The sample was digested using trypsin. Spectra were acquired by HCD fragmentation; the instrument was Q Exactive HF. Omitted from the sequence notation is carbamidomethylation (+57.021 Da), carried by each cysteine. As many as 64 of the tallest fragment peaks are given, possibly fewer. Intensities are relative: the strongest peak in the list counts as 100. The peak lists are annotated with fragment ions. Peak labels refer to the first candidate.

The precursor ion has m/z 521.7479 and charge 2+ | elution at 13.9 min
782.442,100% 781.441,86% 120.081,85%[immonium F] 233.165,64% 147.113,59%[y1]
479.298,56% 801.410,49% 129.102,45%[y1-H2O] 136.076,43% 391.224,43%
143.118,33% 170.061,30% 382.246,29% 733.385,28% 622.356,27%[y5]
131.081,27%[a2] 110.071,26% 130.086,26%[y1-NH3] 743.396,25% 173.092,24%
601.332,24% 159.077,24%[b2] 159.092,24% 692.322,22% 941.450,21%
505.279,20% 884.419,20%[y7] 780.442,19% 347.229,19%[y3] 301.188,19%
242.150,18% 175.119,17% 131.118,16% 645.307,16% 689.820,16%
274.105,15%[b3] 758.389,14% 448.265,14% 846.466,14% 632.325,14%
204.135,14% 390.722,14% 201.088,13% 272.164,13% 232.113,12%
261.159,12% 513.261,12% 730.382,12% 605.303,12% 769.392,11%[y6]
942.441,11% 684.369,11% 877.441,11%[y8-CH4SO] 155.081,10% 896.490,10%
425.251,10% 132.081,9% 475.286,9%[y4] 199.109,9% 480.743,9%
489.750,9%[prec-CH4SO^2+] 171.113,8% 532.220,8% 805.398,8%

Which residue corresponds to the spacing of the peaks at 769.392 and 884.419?
The difference is 115.027, which corresponds to aspartate (D), residue mass 115.027.

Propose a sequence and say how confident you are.
TGDM[+15.9949]FQSLK 0.99
Probable second peptide in the scan: KDQCILISGESGAGK (3+, m/z 521.60): 204.135 is y2 | 532.220 is b4 | 645.307 is b5 | 692.322 is y8 | 758.389 is b6